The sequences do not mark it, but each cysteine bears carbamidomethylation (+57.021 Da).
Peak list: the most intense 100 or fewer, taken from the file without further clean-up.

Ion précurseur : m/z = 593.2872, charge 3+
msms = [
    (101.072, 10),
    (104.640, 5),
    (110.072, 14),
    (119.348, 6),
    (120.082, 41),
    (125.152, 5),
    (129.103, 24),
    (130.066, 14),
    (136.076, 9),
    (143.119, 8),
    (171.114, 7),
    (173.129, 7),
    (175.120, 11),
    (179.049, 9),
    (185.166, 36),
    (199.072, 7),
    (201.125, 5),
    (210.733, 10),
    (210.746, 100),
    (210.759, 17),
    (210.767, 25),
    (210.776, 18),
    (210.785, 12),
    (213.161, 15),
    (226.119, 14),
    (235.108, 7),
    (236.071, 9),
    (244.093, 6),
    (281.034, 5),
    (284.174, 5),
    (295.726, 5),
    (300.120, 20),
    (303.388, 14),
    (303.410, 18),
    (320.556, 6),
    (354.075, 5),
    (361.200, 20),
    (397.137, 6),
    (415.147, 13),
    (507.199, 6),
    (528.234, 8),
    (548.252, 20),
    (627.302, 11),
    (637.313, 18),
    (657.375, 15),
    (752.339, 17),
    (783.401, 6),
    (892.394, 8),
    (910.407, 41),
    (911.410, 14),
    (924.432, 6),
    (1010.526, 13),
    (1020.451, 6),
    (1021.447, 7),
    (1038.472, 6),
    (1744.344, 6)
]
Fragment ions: y1 +R (175.120); y2 +W (361.200); y4 +FE (637.313); y5 +D (752.339); y7 +GT (910.407); y8 +Q (1038.472); b2 +LV (213.161); b6 (627.302); y7-H2O (892.394); y8-H2O (1020.451); y8-NH3 (1021.447); a2 (185.166); internal DPS (300.120); internal DPSD (415.147); immonium Q (101.072); immonium F (120.082); y7 isotope (911.410)
Ranked matches:
* LVDPSDLQGTDFEWR: 99%
PTMs: none
Monoisotopic mass: 1776.8319 Da
Mass error: +4.4 ppm
Intensity explained: 38%
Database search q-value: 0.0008
From protein: Large ribosomal subunit protein uL24m (mRpL24, Q9VMY1)
Location: 151-165
Species: Drosophila melanogaster
Neutral mass: 1776.840 Da
Residues whose order the peaks leave open: L1-V2, D3-D6, G9-T10, F12-E13

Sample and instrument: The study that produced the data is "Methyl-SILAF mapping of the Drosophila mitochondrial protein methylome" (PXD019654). Source species: Drosophila melanogaster. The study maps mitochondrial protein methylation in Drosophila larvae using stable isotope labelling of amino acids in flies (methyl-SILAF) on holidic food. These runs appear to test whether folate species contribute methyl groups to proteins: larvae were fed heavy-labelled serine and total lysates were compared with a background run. Cleaved with trypsin. Fragment ions were generated by HCD.